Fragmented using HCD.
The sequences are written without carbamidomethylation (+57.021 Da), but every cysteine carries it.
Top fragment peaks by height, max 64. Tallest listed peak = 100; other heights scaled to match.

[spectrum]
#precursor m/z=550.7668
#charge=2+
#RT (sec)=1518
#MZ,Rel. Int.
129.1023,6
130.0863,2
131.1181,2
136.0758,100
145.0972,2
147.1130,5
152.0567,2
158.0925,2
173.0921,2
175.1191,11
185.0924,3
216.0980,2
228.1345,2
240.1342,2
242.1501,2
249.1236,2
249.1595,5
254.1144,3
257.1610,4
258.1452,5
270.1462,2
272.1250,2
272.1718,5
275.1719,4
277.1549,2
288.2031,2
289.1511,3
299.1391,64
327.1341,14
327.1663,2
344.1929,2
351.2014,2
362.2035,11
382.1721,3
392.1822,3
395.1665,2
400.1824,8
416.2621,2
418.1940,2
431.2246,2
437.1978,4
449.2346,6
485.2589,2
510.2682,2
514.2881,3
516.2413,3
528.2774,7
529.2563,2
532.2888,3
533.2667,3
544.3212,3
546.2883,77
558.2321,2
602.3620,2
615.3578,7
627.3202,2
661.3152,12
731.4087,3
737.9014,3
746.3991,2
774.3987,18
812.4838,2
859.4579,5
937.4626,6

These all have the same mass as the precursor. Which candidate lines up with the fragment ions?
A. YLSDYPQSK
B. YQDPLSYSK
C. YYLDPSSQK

It is C, YYLDPSSQK. Matches (b and y ions) = 4 for A, 2 for B and 9 for C.

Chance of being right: 99%
Ions assigned: 129.1023 -> y1-H2O; 130.0863 -> y1-NH3; 136.0758 -> imm Y; 147.1130 -> y1; 185.0924 -> int PS; 216.0980 -> int SQ; 249.1595 -> int YL-CO; 254.1144 -> int PSS-H2O; 257.1610 -> y2-H2O; 258.1452 -> y2-NH3; 272.1250 -> int PSS; 275.1719 -> y2; 277.1549 -> int YL; 299.1391 -> a2; 327.1341 -> b2; 344.1929 -> y3-H2O; 362.2035 -> y3; 392.1822 -> int YLD; 400.1824 -> int PSSQ; 431.2246 -> y4-H2O; 449.2346 -> y4; 528.2774 -> y5-H2O; 529.2563 -> y5-NH3; 546.2883 -> y5; 661.3152 -> y6; 774.3987 -> y7; 937.4626 -> y8